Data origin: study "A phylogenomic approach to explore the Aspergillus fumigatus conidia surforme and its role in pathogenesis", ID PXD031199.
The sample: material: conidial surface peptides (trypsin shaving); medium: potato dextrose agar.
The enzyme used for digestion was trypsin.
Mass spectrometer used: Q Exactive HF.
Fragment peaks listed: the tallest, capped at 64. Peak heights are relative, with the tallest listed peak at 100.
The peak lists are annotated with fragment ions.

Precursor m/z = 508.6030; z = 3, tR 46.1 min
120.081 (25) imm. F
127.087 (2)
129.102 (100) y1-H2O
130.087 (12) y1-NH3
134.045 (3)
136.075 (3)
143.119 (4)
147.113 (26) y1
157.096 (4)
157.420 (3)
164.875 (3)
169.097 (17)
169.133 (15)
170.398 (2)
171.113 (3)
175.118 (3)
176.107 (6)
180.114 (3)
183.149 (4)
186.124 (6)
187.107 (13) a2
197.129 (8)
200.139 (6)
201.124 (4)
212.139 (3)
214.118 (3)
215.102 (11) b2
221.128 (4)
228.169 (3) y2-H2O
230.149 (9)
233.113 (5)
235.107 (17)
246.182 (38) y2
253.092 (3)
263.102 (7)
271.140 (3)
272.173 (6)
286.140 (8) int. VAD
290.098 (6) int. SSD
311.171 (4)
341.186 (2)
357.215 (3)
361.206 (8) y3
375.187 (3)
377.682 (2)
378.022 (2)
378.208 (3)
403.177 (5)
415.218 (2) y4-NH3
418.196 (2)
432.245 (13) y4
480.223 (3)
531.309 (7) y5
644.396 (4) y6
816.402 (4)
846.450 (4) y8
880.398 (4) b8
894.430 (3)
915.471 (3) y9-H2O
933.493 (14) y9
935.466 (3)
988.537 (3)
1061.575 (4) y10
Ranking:
1) VDFTKSSDLVADVK - near certain
Mods: none | Calculated mass: 1522.7879 Da | Precursor mass error: -0.5 ppm | Bonds covered: 10 of 13 | Precursor neutral mass: 1522.787 Da | Peptide ends: one end was not made by the enzyme | Order taken from the database: V1-D2, F3-T4, S7-D8